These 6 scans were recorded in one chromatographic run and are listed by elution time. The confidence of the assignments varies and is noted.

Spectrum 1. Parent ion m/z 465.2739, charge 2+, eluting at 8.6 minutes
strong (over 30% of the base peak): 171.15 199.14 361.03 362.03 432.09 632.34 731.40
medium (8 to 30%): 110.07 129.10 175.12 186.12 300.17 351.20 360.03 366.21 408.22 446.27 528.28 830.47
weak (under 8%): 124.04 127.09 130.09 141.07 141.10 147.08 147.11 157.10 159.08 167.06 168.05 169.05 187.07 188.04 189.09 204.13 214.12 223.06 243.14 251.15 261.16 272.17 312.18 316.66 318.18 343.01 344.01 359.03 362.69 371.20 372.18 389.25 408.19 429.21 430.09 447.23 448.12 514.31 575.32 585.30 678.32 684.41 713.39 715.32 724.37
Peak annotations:
147.11  y1
204.13  y2
446.27  y3
575.32  y4
632.34  y5
731.40  y6
366.21  y6++
830.47  y7
199.14  b2
129.10  y1-H2O
130.09  y1-NH3
186.12  y2-H2O
713.39  y6-H2O
171.15  a2
157.10  int. VG
159.08  int. GE-CO
187.07  int. GE
272.17  int. K[GG]G-CO
300.17  int. K[GG]G
429.21  int. GEK[GG]
528.28  int. VGEK[GG]
Possible sequences: {"VVVGEK[GG]GK": 0.98}
Protein match: chitin synthase (A0A0F7SQE5)
Location: 1718-1725
Protein's organism: Phaffia rhodozyma

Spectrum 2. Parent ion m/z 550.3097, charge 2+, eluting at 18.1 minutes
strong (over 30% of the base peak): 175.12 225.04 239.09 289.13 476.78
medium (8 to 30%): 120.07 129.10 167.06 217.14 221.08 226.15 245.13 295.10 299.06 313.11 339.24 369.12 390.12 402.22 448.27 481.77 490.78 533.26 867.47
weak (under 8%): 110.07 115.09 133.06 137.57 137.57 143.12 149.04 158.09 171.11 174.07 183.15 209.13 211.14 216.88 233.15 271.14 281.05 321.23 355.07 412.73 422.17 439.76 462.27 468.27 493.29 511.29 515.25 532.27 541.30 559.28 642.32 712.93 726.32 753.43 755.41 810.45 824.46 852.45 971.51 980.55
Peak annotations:
120.07  y1
233.15  y2
971.51  y9
226.15  b2
339.24  b3
511.29  b5
753.43  b6
810.45  b7
867.47  b8
980.55  b9
490.78  b9++
209.13  b2-NH3
321.23  b3-H2O
481.77  b9-H2O++
541.30  prec-H2O++
Possible sequences: {"KPIGDK[GG]GGLT": 0.90}

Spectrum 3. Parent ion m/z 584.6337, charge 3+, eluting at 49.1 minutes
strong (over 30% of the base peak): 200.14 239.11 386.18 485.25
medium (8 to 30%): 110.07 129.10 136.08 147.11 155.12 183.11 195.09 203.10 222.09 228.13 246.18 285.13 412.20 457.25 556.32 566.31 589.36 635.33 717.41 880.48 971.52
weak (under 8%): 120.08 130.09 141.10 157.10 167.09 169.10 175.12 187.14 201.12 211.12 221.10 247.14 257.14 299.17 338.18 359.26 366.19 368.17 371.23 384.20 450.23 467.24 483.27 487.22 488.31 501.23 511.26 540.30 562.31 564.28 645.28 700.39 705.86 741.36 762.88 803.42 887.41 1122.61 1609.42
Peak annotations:
147.11  y1
246.18  y2
359.26  y3
488.31  y4
589.36  y5
717.41  y6
880.48  y7
1122.61  y8
762.88  y12++
228.13  b2
299.17  b3
501.23  b5
129.10  y1-H2O
130.09  y1-NH3
700.39  y6-NH3
200.14  a2
487.22  int. DEK[GG]
136.08  Y immonium
Possible sequences: {"NLASDEK[GG]YQTEIVK": 0.99}
Protein match: Vacuolar protein 8 (A0A0F7STC1)
Location: 269-282
Protein's organism: Phaffia rhodozyma

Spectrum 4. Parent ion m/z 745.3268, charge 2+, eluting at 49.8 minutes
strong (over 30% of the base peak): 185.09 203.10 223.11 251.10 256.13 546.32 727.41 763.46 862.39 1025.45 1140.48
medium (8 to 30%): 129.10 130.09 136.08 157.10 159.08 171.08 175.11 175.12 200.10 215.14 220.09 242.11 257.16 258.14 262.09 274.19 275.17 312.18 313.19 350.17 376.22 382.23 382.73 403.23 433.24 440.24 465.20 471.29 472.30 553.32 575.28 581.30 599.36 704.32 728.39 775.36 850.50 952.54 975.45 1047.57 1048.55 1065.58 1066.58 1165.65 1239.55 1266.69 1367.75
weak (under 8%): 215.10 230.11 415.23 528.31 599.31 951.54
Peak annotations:
175.12  y1
274.19  y2
403.23  y3
575.28  y5
704.32  y6
775.36  y7
862.39  y8
1025.45  y9
1140.48  y10
1239.55  y11
251.10  b2
350.17  b3
465.20  b4
257.16  y2-NH3
223.11  a2
159.08  int. SA
215.10  int. VD
136.08  Y immonium
Possible sequences: {"SYVDYSAEGDEVR": 0.99}
Protein match: H/ACA ribonucleoprotein complex subunit CBF5 (A0A0F7SG67)
Location: 399-411
Protein's organism: Phaffia rhodozyma
Looks chimeric with: TTASTAGM[Oxidation]QTTVNTSPLLQHR, 3+, precursor 744.37. Ions: b2 203.10, y2 312.18, y3 440.24, y4 553.32, y6 763.46, y8 951.54, y9 1065.58

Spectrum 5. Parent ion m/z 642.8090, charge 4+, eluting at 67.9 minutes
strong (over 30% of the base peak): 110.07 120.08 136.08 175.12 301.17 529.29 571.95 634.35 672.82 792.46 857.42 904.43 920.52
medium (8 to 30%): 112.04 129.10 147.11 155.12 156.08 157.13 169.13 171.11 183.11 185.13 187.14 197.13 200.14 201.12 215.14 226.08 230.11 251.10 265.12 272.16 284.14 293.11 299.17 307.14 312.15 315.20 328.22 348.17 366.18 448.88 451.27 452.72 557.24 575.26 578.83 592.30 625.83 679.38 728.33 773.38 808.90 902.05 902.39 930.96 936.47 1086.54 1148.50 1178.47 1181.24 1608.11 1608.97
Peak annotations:
147.11  y1
307.14  y2
557.24  y4
904.43  y7
452.72  y7++
1148.50  y9
672.82  y11++
448.88  y11+++
185.13  b2
299.17  b3
129.10  y1-H2O
728.33  y12-H2O++
157.13  a2
312.15  int. PVD
110.07  H immonium
136.08  Y immonium
Possible sequences: {"IANYEK[GG]VYEPVDEPHLSYC[Carbamidomethyl]K": 0.90}
Protein match: fructose-2,6-bisphosphate 2-phosphatase (A0A0F7SV45)
Location: 305-324
Protein's organism: Phaffia rhodozyma

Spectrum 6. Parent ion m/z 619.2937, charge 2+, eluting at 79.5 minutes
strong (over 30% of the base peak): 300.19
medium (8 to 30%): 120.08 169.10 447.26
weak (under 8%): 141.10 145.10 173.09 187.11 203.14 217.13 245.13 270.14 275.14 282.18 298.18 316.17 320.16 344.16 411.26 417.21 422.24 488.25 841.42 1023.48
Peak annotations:
1023.48  y8
187.11  a2
Possible sequences: {"DVSMLTWEEK": 0.60, "none of these": 0.40}

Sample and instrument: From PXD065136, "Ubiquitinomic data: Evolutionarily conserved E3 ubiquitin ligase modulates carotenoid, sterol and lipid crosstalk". Sampled organism(s): Phaffia rhodozyma. Protease for the digest: trypsin. The instrument in this experiment was Q Exactive HF-X; ions were fragmented by HCD.